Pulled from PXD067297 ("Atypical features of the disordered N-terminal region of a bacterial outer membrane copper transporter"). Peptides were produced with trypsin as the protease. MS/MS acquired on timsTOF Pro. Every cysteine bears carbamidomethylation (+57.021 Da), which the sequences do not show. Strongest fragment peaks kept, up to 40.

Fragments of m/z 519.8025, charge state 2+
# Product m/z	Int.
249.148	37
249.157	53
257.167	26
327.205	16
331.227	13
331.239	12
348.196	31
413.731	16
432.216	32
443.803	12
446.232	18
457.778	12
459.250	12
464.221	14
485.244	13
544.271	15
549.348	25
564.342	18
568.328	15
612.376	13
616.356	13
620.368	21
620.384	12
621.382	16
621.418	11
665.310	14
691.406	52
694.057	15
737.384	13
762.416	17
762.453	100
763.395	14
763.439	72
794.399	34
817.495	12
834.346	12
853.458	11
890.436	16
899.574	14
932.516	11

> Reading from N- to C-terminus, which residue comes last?
It is lysine (K).

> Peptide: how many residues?
10 residues in total.

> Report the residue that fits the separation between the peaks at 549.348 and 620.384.
gap=71.036; residue=alanine (A); residue mass=71.037

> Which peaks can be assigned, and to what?
331.239 (y3 +AIK), 549.348 (y5 +FA), 620.384 (y6 +A), 762.453 (y8 +AA), 348.196 (b3 +YLA), 327.205 (internal-LAAA)

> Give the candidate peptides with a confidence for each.
YLAAAFAAIK (prob. 99%)

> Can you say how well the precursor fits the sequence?
m/z (calc) = 519.8028; error = -0.5 ppm.

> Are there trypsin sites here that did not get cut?
None present.